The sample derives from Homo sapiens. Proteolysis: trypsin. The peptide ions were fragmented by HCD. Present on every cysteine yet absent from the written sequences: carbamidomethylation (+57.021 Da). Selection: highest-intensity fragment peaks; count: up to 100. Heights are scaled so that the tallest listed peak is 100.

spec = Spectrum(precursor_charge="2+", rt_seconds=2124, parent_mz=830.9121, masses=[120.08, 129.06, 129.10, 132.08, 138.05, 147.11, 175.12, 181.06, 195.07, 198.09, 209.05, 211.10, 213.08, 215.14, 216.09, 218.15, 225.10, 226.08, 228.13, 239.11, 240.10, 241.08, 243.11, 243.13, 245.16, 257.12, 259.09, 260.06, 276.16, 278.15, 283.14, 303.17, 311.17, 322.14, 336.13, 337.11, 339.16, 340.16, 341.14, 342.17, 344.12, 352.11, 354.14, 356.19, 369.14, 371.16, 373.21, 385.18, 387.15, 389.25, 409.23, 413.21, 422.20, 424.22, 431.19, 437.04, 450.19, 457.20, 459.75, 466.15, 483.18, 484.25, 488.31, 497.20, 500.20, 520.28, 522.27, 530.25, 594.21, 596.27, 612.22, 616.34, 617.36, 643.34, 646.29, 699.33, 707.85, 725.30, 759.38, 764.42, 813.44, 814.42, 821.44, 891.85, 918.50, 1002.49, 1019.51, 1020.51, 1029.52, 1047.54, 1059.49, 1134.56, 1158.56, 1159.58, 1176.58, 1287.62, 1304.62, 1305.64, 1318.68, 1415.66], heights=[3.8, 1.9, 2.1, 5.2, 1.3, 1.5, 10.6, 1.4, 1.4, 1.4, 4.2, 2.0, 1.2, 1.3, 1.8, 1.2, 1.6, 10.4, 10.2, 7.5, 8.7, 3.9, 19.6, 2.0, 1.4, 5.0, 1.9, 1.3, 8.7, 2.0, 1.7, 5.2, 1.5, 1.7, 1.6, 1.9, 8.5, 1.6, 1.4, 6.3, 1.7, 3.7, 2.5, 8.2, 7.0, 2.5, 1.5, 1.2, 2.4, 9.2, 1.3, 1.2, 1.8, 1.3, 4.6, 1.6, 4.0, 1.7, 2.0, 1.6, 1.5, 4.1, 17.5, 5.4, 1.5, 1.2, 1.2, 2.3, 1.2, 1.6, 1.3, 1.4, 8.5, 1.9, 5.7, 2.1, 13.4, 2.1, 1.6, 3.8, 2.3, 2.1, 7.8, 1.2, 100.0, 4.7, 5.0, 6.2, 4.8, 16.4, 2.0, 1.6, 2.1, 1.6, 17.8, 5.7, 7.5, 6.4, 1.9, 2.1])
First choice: INQQEEPGFEVITR picked at isotope +1 (probable)
Modifications: none
Bond coverage: 11 of 13
Organism: Homo sapiens
Order not shown by the fragments: I1-N2, F9-E10
Annotation:
120.08 → imm. F
175.12 → y1
211.10 → b2-NH3
215.14 → int(IT)
228.13 → b2
241.08 → int(EE-H2O)
243.11 → int(NQ)
257.12 → int(QQ)
259.09 → int(EE)
276.16 → y2
339.16 → b3-NH3
356.19 → b3
369.14 → int(QEE-H2O)
371.16 → int(NQQ)
387.15 → int(QEE)
389.25 → y3
431.19 → int(EPGF)
459.75 → y8++
484.25 → b4
488.31 → y4
500.20 → int(NQQE)
530.25 → int(PGFEV)
596.27 → b5-NH3
643.34 → int(PGFEVI)
707.85 → y12-H2O++
725.30 → b6-NH3
764.42 → y6
821.44 → y7
918.50 → y8
1029.52 → y9-H2O
1047.54 → y9
1176.58 → y10
1287.62 → y11-NH3
1415.66 → y12-NH3